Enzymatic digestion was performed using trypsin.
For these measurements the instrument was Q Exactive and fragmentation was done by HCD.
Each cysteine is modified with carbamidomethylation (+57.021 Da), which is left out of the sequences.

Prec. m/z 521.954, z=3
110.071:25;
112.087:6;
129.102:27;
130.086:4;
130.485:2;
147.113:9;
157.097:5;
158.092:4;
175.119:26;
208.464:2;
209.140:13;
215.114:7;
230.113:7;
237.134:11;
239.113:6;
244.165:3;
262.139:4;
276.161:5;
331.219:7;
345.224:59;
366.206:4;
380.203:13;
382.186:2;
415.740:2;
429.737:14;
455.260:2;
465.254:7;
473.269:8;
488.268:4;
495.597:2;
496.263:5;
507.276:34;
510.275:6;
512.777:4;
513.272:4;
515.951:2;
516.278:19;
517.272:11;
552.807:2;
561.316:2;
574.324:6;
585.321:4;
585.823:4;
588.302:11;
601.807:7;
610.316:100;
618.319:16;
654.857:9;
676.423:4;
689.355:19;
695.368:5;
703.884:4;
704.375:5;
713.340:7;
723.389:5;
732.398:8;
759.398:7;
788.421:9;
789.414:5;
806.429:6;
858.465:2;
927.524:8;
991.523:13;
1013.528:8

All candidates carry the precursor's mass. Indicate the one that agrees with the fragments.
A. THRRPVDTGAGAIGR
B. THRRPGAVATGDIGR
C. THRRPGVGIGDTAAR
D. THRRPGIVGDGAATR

THRRPGAVATGDIGR, option B.

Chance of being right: 99%
Annotation: 110.071 -> imm. H, 112.087 -> imm. R-NH3, 158.092 -> y1-NH3, 175.119 -> y1, 215.114 -> y2-NH3, 230.113 -> int. ATG, 239.113 -> b2, 276.161 -> b4(2+), 345.224 -> y3, 380.203 -> b7-NH3(2+), 429.737 -> b8-NH3(2+), 465.254 -> b9-NH3(2+), 488.268 -> y14(3+), 507.276 -> y11(2+), 515.951 -> precursor-H2O(3+), 516.278 -> precursor-NH3(3+), 517.272 -> y5, 552.807 -> b11(2+), 585.321 -> y12(2+), 585.823 -> y12(2+) iso1, 601.807 -> b12-NH3(2+), 610.316 -> b12(2+), 618.319 -> y6, 654.857 -> y13-NH3(2+), 689.355 -> y7, 695.368 -> b14(2+), 723.389 -> y14-NH3(2+), 759.398 -> b7-NH3, 788.421 -> y8, 858.465 -> b8-NH3, 1013.528 -> y11